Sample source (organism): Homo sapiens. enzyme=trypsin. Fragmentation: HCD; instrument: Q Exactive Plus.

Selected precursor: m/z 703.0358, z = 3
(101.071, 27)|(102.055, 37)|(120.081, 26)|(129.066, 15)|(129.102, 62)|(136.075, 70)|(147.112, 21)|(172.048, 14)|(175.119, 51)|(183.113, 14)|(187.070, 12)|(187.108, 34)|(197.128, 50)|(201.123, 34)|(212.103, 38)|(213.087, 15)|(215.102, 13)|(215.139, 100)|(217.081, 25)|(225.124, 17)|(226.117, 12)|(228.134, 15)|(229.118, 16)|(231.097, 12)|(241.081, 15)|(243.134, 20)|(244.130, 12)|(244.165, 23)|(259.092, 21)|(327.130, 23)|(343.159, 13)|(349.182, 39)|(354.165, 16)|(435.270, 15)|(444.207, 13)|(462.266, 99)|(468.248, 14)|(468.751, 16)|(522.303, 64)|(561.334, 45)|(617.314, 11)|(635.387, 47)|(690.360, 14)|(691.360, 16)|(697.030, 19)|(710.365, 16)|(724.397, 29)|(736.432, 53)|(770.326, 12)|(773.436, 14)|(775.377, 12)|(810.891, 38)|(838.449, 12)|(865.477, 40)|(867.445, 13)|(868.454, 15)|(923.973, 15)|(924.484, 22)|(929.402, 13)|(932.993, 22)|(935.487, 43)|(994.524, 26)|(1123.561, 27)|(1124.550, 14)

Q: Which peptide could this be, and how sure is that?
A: {"EIEDKLKQEEETLSFIR": "99%"}

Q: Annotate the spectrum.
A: 101.071 = immonium Q, 102.055 = a1+, 120.081 = immonium F, 175.119 = y1+, 215.139 = a2+, 225.124 = b2-H2O+, 243.134 = b2+, 354.165 = b3-H2O+, 435.270 = y3+, 522.303 = y4+, 617.314 = y10-H2O++, 635.387 = y5+, 690.360 = y11++, 697.030 = parent-H2O+++, 710.365 = b6-H2O+, 736.432 = y6+, 865.477 = y7+, 923.973 = y15-H2O++, 932.993 = y15++, 994.524 = y8+, 1123.561 = y9+

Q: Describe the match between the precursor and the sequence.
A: The m/z calculates to 703.0354, so the error is +0.5 ppm.